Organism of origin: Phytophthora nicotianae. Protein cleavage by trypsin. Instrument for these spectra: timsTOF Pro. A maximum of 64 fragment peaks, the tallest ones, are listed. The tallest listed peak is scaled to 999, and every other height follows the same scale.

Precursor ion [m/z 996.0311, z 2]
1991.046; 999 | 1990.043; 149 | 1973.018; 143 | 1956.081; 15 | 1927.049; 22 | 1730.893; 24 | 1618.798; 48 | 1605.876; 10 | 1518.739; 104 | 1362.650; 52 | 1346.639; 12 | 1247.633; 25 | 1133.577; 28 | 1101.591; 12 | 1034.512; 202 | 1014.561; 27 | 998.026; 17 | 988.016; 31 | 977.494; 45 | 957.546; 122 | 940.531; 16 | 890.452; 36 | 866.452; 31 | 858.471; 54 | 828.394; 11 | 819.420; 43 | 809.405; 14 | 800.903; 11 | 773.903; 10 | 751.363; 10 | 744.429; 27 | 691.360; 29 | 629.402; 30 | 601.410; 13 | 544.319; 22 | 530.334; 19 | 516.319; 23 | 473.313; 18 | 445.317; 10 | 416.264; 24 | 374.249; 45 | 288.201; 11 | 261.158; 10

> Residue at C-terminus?
Arginine, i.e. R.

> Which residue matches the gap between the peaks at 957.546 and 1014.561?
Gap of 57.015 observed, consistent with residue mass 57.021 for glycine (G).

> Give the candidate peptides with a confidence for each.
IFLVGVDNVGSAQM[Oxidation]QQIR (high)

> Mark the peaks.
{"parent": 1991.046, "y9": 1034.512, "b9": 957.546, "y14": 1518.739, "b8": 858.471, "y12": 1362.650, "y8": 977.494, "b3": 374.249, "y6": 819.420, "y7": 890.452, "b6": 629.402, "y5": 691.360, "y10": 1133.577, "b7": 744.429, "b10": 1014.561, "y11": 1247.633, "y16": 1730.893, "y3": 416.264, "y4": 544.319, "b5": 530.334, "b4": 473.313, "b9-NH3": 940.531, "y15²⁺": 809.405, "a6": 601.410, "b11": 1101.591, "y2": 288.201, "y15-NH3²⁺": 800.903, "b2": 261.158, "a4": 445.317, "y14-NH3²⁺": 751.363}

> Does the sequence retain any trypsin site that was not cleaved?
No.

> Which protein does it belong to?
60S acidic ribosomal protein P0 (AM587_10017793, W2GXL1), residues 25 to 42; number of other genes with the same peptide: 1.

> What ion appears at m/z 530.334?
The ion at m/z 530.334 is b5, corresponding to the first 5 residues (IFLVG), charge 1+.

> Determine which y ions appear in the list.
y2, y3, y4, y5, y6, y7, y8, y9, y10, y11, y12, y14, y15 and y16.